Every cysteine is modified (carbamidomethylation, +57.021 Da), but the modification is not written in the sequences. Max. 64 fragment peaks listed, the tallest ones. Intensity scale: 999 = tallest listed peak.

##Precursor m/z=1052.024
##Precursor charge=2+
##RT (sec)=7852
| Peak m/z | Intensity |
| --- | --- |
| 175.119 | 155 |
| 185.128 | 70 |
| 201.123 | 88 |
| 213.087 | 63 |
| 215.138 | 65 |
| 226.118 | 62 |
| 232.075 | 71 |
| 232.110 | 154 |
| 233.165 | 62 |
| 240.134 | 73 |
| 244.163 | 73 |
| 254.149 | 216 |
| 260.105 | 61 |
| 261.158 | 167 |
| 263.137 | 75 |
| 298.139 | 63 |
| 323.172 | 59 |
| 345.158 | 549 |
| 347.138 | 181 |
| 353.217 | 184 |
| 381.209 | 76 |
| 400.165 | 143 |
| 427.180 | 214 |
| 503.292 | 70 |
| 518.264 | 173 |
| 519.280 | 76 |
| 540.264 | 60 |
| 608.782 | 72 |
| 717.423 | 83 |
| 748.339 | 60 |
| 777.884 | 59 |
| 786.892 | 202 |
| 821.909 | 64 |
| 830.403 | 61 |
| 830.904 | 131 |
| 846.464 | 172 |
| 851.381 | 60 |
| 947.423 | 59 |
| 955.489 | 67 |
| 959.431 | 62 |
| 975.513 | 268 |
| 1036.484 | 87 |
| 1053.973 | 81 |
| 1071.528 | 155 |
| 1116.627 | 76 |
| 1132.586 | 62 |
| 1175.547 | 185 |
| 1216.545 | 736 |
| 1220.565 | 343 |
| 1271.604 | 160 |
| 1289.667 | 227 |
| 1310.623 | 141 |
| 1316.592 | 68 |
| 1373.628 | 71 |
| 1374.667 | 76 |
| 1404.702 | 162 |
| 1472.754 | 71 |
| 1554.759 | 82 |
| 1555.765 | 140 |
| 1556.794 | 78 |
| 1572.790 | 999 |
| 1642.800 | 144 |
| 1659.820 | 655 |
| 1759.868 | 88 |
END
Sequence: IACVSPADSNLEETLNTLR
Reliability: 99%
PTMs: only the fixed ones | Molecular formula: C87H147N25O33S | Monoisotopic mass: 2102.0314 Da | Matched intensity: 49% | Source protein: Chromosome-associated kinesin KIF4A (KIF4A, O95239) | Residues: 310-328 | Protein's organism: Homo sapiens | Measured neutral mass: 2102.033 Da | Order taken from the database: I1-A2, P6-A7, S9-L11, T14-L15, N16-L18
Peak annotations:
y1: 175.119
y4: 503.292
y6: 717.423
y7: 846.464
y8: 975.513
y11: 1289.667
y12: 1404.702
y14: 1572.790
y14++: 786.892
y15: 1659.820
y15++: 830.403
b2: 185.128
b3: 345.158
y14-H2O: 1554.759
y14-NH3: 1555.765
y14-H2O++: 777.884
y15-NH3: 1642.800
y15-NH3++: 821.909
int(TL): 215.138
int(AC): 232.075
int(CV-CO): 232.110
int(CV): 260.105
int(CVS): 347.138

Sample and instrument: Material from Homo sapiens was analysed. Sample conditions: strain: K562; treatment: none (nuclear proteome); extract: nuclear extract, FASP digest; method: label-free, SAX fractionation; fraction: SAX pH 3. The technique used to fragment the peptides was HCD.